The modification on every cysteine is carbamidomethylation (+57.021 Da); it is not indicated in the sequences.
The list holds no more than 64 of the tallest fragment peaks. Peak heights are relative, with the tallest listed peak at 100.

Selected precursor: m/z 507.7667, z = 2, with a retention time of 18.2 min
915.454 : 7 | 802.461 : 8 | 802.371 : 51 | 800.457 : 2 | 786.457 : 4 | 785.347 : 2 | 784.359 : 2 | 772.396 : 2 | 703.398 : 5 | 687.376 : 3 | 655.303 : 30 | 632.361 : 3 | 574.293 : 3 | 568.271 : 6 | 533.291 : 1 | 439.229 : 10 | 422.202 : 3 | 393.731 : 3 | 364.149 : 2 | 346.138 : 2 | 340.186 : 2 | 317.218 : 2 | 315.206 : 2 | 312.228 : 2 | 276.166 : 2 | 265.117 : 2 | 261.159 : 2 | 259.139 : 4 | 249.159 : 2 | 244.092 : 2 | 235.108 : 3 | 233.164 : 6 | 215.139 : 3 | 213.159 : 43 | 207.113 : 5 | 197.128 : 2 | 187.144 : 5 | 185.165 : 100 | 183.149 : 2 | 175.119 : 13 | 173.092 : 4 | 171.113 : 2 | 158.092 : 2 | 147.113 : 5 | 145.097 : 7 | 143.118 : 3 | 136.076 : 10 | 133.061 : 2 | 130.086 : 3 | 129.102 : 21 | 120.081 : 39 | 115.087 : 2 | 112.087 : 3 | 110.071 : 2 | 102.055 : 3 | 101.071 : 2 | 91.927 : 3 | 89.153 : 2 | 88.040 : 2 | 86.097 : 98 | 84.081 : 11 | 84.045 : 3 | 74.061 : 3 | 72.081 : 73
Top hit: VLFSEYTR - 99%
Chemical formula: C47H71N11O14
Matched intensity: 81%
Precursor neutral mass: 1013.519 Da
Residues whose order the peaks leave open: none
Ion assignments: [(72.08, "immonium V"), (74.06, "immonium T"), (84.05, "immonium E-H2O"), (86.10, "immonium L/I"), (102.06, "immonium E"), (112.09, "immonium R-NH3"), (120.08, "immonium F"), (136.08, "immonium Y"), (158.09, "y1-NH3"), (175.12, "y1"), (185.17, "a2"), (207.11, "int. FS-CO"), (213.16, "b2"), (233.16, "int. LF-CO"), (235.11, "int. FS"), (259.14, "y2-NH3"), (261.16, "int. LF"), (265.12, "int. YT"), (276.17, "y2"), (346.14, "int. FSE-H2O"), (364.15, "int. FSE"), (422.20, "y3-NH3"), (439.23, "y3"), (568.27, "y4"), (655.30, "y5"), (784.36, "y6-H2O"), (785.35, "y6-NH3"), (802.37, "y6"), (915.45, "y7")]
Apparently also in the isolation window: VIVAVSEGIK (2+, m/z 507.81): y1 147.11, b3 312.23, y3 317.22, y5 533.29, y6 632.36, y7 703.40, y8 802.46

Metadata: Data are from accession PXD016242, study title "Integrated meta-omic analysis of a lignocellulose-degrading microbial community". Conditions of this sample: organism: SEM1b microbial consortium (Ruminiclostridium thermocellum, Coprothermobacter proteolyticus, Methanothermobacter thermautotrophicus and others); material: cells from culture; medium: spruce cellulose medium; time: 18 h. Digestion: trypsin. Note that the data were acquired on Q Exactive with HCD fragmentation.